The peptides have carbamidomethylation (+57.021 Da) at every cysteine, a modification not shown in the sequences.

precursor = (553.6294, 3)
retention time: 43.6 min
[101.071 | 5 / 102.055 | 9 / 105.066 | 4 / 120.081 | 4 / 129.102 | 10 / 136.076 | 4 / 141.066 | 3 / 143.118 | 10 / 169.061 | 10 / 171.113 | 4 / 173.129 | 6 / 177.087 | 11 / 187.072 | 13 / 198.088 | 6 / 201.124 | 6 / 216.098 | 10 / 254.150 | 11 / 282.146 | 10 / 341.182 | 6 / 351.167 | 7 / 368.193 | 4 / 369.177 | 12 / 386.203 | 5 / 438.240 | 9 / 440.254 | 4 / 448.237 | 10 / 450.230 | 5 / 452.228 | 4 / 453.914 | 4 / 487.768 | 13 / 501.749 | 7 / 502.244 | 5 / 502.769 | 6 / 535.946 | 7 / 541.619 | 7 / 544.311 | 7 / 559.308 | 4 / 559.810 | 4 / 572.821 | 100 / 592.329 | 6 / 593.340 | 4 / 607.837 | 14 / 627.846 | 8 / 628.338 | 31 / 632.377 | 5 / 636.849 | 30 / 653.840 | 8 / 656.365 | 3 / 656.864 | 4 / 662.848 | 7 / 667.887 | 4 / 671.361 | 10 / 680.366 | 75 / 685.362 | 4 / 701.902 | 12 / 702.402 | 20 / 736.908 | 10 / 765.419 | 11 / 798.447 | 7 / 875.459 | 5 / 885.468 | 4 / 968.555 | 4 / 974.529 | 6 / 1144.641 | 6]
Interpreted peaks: 177.087 -> y2, 875.459 -> y8, 974.529 -> y9, 487.768 -> y9++, 544.311 -> y10++, 1144.641 -> y11, 572.821 -> y11++, 636.849 -> y12++, 680.366 -> y13++, 453.914 -> y13+++, 736.908 -> y14++, 765.419 -> y15++, 187.072 -> b2, 627.846 -> y12-H2O++, 628.338 -> y12-NH3++, 671.361 -> y13-H2O++, 169.061 -> b2-H2O, 282.146 -> b3-H2O, 369.177 -> b4-H2O, 102.055 -> a1, 143.118 -> int. GL-CO, 171.113 -> int. GL, 173.129 -> int. LS-CO, 198.088 -> int. SQ-H2O, 201.124 -> int. LS, 216.098 -> int. SQ, 386.203 -> int. GLSQ, 101.071 -> Q immonium
Match: EGLSQGLVDREKGLSA
Posterior probability: 99%
Modified residues: none | Calculated monoisotopic mass: 1657.8635 Da | Error: +1.7 ppm | Bonds covered: 9 of 15 | Protein match: Chromogranin-A (CHGA, P10645) | Measured neutral mass: 1657.866 Da

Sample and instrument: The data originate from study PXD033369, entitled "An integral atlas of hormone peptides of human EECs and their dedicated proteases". Organism(s): Homo sapiens. Sample details: genotype: wild type. Proteolytic digestion was not part of the sample preparation. Which instrument? Orbitrap Exploris 480.